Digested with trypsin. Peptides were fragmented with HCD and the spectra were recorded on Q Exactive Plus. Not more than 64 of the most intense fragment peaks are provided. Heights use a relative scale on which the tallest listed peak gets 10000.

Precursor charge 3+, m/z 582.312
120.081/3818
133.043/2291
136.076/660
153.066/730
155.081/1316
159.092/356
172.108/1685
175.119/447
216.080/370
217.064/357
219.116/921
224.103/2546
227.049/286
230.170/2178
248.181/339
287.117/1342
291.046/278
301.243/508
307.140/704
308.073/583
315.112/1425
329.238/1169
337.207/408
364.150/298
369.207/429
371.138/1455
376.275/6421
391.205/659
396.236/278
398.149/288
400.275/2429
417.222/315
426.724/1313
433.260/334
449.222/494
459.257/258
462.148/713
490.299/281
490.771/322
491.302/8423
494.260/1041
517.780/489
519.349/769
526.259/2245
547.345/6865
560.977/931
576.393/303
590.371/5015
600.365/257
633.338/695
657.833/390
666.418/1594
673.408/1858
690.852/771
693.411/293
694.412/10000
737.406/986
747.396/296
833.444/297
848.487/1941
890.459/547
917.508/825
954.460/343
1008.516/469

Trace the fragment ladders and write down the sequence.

The precursor at m/z 582.312, charge 3+, has a neutral mass of 1743.914 Da.

The y-ion series, read from the C-terminus, with a start of 19.018 (water plus a proton):
y1 376.275: +357.257 = K(+229.16)
y2 491.302: +115.027 = D
y3 590.371: +99.069 = V
y4 737.406: +147.035 = M(+15.99)
y6 954.460: +217.054 = a mass that would fit C(+57.02) + G
From the final y ion to the full peptide (MH+): 790.46 = residues left unassigned

b series, N-terminal end first, starting from the mass of a proton (1.007):
b1 329.238: +328.231 = V with the terminal +229.16
b2 400.275: +71.037 = A
b3 547.345: +147.070 = F
b4 694.412: +147.067 = F
b6 848.487: +154.075 = a mass that would fit G + P
b7 1008.516: +160.029 = C(+57.02)

The complement of y 954.460 lies 97.06 from b 694.412: P
The complement of y 954.460 lies 57.02 from b 848.487: G

With a calculated mass of 1743.909 Da, (+229.16)-VAFFPGC(+57.02)M(+15.99)VDK(+229.16) is the matched peptide.

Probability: 0.99
Ion assignments:
imm. F	120.08
imm. C(cam)	133.04
PG internal	155.08
cleaved tag	230.17
a1	301.24
C(+57.02)M(+15.99) internal	308.07
PGC(+57.02) internal	315.11
b1	329.24
y4-CH4SO++	337.21
y4++	369.21
y1	376.28
b2	400.28
y5-CH4SO++	417.22
y5++	449.22
PGC(+57.02)M(+15.99) internal	462.15
y2	491.30
y7-CH4SO++	494.26
a3	519.35
y7++	526.26
b3	547.35
p-CH4SO+++	560.98
y3	590.37
a4	666.42
y4-CH4SO	673.41
b4	694.41
y4	737.41
y5-CH4SO	833.44
b6	848.49
y6-CH4SO	890.46
y6	954.46
b7	1008.52